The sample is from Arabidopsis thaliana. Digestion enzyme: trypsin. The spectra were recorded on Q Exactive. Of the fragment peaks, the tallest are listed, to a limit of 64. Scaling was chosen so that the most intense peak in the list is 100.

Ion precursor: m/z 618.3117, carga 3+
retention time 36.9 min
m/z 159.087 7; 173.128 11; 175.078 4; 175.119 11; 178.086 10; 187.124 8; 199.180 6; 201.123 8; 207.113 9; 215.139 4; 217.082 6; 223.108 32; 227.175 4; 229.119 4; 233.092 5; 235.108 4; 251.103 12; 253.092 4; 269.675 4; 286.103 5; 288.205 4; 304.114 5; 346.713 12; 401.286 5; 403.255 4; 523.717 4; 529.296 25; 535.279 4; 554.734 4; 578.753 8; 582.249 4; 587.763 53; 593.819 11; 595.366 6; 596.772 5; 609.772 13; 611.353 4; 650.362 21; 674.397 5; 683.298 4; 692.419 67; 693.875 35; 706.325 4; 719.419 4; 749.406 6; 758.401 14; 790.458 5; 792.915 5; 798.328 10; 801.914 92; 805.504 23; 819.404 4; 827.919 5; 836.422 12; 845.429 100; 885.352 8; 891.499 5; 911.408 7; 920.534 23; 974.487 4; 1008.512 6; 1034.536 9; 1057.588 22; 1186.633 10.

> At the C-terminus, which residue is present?
Arginine, written R.

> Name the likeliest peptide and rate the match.
YSSESLEHDLPGHLLR
Posterior probability: 0.99
Close rivals: nothing close

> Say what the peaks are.
y1	175.119
y2	288.205
y3	401.286
y4++	269.675
y5	595.366
y6	692.419
y6++	346.713
y7	805.504
y7++	403.255
y8	920.534
y9	1057.588
y9++	529.296
y10	1186.633
y10++	593.819
y11++	650.362
y12++	693.875
y13++	758.401
y14++	801.914
y15++	845.429
b2	251.103
y14-H2O++	792.915
y15-H2O++	836.422
b2-H2O	233.092
a2	223.108
internal-SL-CO	173.128
internal-LL-CO	199.180
internal-SL	201.123
internal-SE	217.082
internal-LL	227.175
internal-DL	229.119
internal-HD	253.092
internal-SSE-H2O	286.103
internal-SSE	304.114

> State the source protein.
Phospholipase D alpha 1 (PLDALPHA1, Q38882), residues 754 to 769; it is shared, with other genes numbering 5.

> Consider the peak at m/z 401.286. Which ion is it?
The peak at m/z 401.286 is the ion y3, which here means the last 3 residues (LLR), charge 1+.

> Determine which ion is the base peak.
The signal at m/z 845.429 is annotated y15++: the last 15 residues (SSESLEHDLPGHLLR), charge 2+.